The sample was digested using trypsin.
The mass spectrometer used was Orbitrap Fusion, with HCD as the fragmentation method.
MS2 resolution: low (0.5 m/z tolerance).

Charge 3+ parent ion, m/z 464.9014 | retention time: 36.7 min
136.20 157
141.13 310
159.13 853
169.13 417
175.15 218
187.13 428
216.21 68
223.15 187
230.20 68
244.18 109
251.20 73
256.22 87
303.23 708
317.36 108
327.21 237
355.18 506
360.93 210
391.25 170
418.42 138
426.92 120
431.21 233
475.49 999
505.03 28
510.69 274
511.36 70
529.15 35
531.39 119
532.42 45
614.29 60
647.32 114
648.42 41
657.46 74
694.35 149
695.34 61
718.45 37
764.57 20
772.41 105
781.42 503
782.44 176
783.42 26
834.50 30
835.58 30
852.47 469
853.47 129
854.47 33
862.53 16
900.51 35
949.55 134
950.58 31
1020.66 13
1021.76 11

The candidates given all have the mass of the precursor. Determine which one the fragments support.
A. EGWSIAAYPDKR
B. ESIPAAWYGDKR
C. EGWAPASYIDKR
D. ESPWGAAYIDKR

C, i.e. EGWAPASYIDKR. The counts of b and y ions that match are 6 for A, 6 for B, 15 for C and 6 for D.

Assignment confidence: 99%
Matched peaks:
136.20	imm. Y
159.13	imm. W
169.13	b2-H2O
175.15	y1
187.13	b2
303.23	y2
317.36	y8+++
355.18	b3-H2O
391.25	y6++
426.92	y7++
475.49	y8++
510.69	y9++
531.39	y4
532.42	y4 iso1
694.35	y5
695.34	y5 iso1
781.42	y6
782.44	y6 iso1
834.50	y7-H2O
852.47	y7
853.47	y7 iso1
862.53	b8
949.55	y8
950.58	y8 iso1
1020.66	y9